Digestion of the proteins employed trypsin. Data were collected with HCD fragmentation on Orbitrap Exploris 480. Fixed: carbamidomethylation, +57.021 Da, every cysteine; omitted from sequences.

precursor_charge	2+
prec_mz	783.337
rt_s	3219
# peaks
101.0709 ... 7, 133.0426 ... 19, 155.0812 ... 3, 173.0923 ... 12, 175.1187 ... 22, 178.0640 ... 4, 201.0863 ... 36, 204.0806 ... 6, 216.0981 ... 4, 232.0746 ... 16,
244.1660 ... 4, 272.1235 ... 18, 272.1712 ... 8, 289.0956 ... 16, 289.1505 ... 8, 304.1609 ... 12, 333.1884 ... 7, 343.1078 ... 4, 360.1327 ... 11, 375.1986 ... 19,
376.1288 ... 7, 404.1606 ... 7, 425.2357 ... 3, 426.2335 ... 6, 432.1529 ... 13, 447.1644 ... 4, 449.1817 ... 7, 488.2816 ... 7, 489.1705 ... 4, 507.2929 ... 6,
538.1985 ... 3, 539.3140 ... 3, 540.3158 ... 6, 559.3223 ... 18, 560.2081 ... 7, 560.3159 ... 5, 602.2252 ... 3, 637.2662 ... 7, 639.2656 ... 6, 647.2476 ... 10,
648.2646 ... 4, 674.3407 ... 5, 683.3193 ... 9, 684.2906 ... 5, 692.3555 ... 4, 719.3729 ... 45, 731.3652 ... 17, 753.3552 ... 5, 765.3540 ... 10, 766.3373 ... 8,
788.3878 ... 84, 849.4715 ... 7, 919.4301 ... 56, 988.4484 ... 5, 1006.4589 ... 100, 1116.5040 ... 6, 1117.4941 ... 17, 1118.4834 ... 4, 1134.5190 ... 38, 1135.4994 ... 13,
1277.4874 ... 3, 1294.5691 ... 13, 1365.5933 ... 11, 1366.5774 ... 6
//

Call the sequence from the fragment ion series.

Precursor: m/z 783.337; charge: 2+; neutral mass: 1564.659 Da.

y series, read from the C-terminus, beginning at water plus a proton (19.018):
y1 175.1187: +156.1009 = R
y2 304.1609: +129.0422 = E
y3 375.1986: +71.0377 = A
y4 488.2816: +113.0830 = L/I
y5 559.3223: +71.0407 = A
y6 674.3407: +115.0184 = D
y7 731.3652: +57.0245 = G
y8 788.3878: +57.0226 = G
y9 919.4301: +131.0423 = M
y10 1006.4589: +87.0288 = S
y11 1134.5190: +128.0601 = Q
y13 1365.5933: +231.0743 = perhaps A + C(+57.02) (order unknown)
Taking the last y ion from MH+ leaves 200.07 = perhaps A + E (order unknown)

From a start of one proton (1.007), the b ions read from the N-terminal end:
b2 201.0863: +200.0790 = perhaps A + E (order unknown)
b3 272.1235: +71.0372 = A
b4 432.1529: +160.0294 = C(+57.02)
b5 560.2081: +128.0552 = Q
b6 647.2476: +87.0395 = S

Together the steps give {200.0790}ACQSMGGDALAER, with each open stretch written as its mass. L = Leu or Ile.

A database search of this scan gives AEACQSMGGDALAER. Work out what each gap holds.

200.0790 Da is AE, whose residues add up to 200.080.
The whole peptide comes to 1564.661 Da, against 1564.659 measured.

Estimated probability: 0.99
Ions assigned:
- y10, 1006.46
- y8, 788.39
- y9, 919.43
- y11, 1134.52
- b2, 201.09
- y1, 175.12
- y3, 375.20
- imm C(cam), 133.04
- y5, 559.32
- b3, 272.12
- y7, 731.37
- y11-NH3, 1117.49
- internal-CQ, 289.10
- internal-AC, 232.07
- b4, 432.15
- a2, 173.09
- y2, 304.16
- internal-ACQ, 360.13
- y13, 1365.59
- b6, 647.25
- imm Q, 101.07
- y4, 488.28
- internal-CQS, 376.13
- a4, 404.16
- b5, 560.21
- y12-NH3^2+, 639.27
- y11-H2O, 1116.50
- internal-AC-CO, 204.08
- y10-H2O, 988.45
- y6, 674.34
- internal-QS, 216.10
- internal-ACQS, 447.16